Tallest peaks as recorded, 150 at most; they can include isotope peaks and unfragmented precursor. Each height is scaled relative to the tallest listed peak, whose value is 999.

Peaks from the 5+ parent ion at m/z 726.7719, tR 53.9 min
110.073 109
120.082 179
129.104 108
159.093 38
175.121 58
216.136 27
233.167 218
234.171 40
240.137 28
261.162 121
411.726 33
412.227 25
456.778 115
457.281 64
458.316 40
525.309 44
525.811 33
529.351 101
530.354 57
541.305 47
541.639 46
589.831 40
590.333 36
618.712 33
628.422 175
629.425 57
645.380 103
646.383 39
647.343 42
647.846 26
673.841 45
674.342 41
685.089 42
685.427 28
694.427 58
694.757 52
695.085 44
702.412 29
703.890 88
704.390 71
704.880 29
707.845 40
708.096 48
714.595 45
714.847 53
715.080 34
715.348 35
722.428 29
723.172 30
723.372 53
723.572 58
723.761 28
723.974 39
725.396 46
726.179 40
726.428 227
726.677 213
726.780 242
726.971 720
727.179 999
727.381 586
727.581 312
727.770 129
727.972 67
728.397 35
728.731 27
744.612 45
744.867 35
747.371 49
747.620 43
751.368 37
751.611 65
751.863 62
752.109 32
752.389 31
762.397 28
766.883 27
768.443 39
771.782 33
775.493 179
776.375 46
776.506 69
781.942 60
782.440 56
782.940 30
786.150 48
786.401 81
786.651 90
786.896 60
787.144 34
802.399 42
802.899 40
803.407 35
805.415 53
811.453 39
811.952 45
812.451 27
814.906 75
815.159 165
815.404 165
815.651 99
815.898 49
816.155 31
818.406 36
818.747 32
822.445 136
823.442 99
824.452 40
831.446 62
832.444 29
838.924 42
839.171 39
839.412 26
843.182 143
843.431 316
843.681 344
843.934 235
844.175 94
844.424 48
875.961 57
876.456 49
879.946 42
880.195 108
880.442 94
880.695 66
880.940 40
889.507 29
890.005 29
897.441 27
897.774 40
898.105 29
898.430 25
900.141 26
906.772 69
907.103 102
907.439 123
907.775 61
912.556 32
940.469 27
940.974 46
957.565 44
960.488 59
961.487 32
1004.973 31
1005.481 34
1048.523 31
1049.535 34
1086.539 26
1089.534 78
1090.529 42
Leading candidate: RLFLDGEEEKEWAFEESKIDEHHFVAVALR (confidence 99%)
Formula: C165H245N43O50 | Calculated monoisotopic mass: 3628.7950 Da | Matched intensity: 25% | Backbone bonds with an ion: 18 of 29 | Protein match: L-aminoadipate-semialdehyde dehydrogenase-phosphopantetheinyl transferase (AASDHPPT, Q9NRN7) | Location: 217-246 | Organism: Homo sapiens | Order not fixed by the main ion series: R1-D5, G6-E7, K10-E11, F14-E16, S17-K18, V27-L29
Peak annotations: [(120.082, "Imm-F"), (775.493, "y7"), (628.422, "y6"), (907.439, "b22+++ 13C2"), (456.778, "y8++"), (110.073, "Imm-H"), (645.380, "b5"), (907.103, "b22+++ 13C"), (529.351, "y5"), (703.890, "y12++"), (1089.534, "b9"), (704.390, "y12++ 13C"), (906.772, "b22+++"), (457.281, "y8++ 13C"), (831.446, "b7"), (907.775, "b22+++ 13C3"), (960.488, "b8"), (723.572, "precursor-NH3^5 13C"), (175.121, "y1"), (629.425, "y6 13C"), (530.354, "y5 13C"), (723.372, "precursor-NH3^5"), (541.305, "y14+++"), (541.639, "y14+++ 13C"), (811.952, "y14++ 13C"), (673.841, "b11++"), (525.309, "y9++"), (1090.529, "b9 13C"), (802.399, "b13++"), (647.343, "y11++"), (674.342, "b11++ 13C"), (802.899, "b13++ 13C"), (458.316, "y4"), (589.831, "y10++"), (811.453, "y14++"), (646.383, "b5 13C"), (159.093, "Imm-W"), (590.333, "y10++ 13C"), (803.407, "b13++ 13C2"), (1005.481, "b16++ 13C"), (525.811, "y9++ 13C"), (912.556, "y8"), (961.487, "b8 13C"), (1004.973, "b16++"), (723.172, "precursor-H2O^5"), (832.444, "b7 13C"), (812.451, "y14++ 13C2"), (766.883, "b12++"), (647.846, "y11++ 13C")]

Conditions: The sample was taken from Homo sapiens. The fragments were produced by HCD.